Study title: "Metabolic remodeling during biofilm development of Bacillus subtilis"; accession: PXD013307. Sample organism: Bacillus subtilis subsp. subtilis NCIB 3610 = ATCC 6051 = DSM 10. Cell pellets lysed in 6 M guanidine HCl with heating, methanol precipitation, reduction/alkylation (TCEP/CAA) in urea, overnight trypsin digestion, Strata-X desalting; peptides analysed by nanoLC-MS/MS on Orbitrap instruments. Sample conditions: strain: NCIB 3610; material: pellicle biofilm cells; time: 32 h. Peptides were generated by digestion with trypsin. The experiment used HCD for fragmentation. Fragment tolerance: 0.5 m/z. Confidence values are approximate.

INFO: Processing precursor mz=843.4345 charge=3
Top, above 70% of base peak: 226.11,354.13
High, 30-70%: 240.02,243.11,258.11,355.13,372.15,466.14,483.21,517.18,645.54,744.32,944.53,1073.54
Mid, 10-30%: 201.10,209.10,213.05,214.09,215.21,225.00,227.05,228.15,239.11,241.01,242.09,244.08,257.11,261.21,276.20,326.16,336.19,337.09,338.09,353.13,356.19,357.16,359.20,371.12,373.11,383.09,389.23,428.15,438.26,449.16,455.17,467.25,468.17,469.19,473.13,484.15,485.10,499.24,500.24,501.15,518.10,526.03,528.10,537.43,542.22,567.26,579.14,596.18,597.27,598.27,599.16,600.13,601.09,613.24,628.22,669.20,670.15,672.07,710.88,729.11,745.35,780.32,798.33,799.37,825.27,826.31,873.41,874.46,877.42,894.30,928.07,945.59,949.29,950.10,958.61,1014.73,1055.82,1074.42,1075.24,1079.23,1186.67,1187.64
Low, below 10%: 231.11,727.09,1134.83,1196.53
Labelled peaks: 226.11 (b2-H2O); 258.11 (y2-H2O); 276.20 (y2); 354.13 (b3-H2O); 372.15 (b3); 373.11 (b3+i); 389.23 (y3); 483.21 (b4-H2O); 501.15 (b4); 517.18 (y4); 518.10 (y4+i); 645.54 (y5); 672.07 (b11^2); 744.32 (y6); 745.35 (y6+i); 873.41 (y7); 944.53 (y8); 945.59 (y8+i); 1014.73 (y17^2); 1073.54 (y9); 1074.42 (y9+i); 1079.23 (y18^2); 1186.67 (y10); 1187.64 (y10+i); 1196.53 (b10-H2O)
Likeliest peptide: ENQELQNKTEQLEAEVQKLEK (0.99)
PTMs: none
Molecular formula: C106H178N30O41
Theoretical neutral mass: 2527.2766 Da
Precursor error: +2.0 ppm
Cleavages seen: 11 of 20
Protein's organism: Bacillus subtilis
Measured neutral mass: 2527.282 Da